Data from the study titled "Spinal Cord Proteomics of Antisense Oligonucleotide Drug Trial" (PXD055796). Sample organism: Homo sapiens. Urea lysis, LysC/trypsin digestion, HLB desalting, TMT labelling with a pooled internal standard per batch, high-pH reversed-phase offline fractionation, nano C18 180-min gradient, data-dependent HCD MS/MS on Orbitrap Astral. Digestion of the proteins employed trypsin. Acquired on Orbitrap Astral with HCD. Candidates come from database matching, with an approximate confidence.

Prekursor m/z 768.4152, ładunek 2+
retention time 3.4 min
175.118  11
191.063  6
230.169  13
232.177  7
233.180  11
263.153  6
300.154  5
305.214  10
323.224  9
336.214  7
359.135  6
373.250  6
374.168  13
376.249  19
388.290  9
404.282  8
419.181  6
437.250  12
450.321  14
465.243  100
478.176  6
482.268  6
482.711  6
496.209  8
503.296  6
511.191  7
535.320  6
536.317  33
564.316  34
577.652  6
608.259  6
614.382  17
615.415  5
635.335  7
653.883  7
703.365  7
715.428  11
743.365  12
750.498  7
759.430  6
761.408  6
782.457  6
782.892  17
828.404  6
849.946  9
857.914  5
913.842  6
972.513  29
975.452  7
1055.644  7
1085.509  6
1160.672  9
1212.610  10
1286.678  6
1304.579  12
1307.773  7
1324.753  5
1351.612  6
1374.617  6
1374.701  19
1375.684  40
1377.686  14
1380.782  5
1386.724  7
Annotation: 614.382 -> y2+ +YK(tmtpro); 715.428 -> y3+ +T; 972.513 -> y5+ +PC(cam); 465.243 -> b1+ +(tmtpro)-C(cam); 564.316 -> b2+ +V; 1085.509 -> b6+; 437.250 -> a1+; 536.317 -> a2+; 359.135 -> int(PC(cam)T); 305.214 -> tag ion
ID: (tmtpro)-C(cam)VPC(cam)TYK(tmtpro)
How sure: 95%
Not ruled out: none in contention
Modified residues: a TMTpro tag on the N-terminus, carbamidomethylation on C1, carbamidomethylation on C4 and a TMTpro tag on K7
Monoisotopic mass: 1534.8133 Da
Error: +1.7 ppm
Share of listed intensity explained: 35%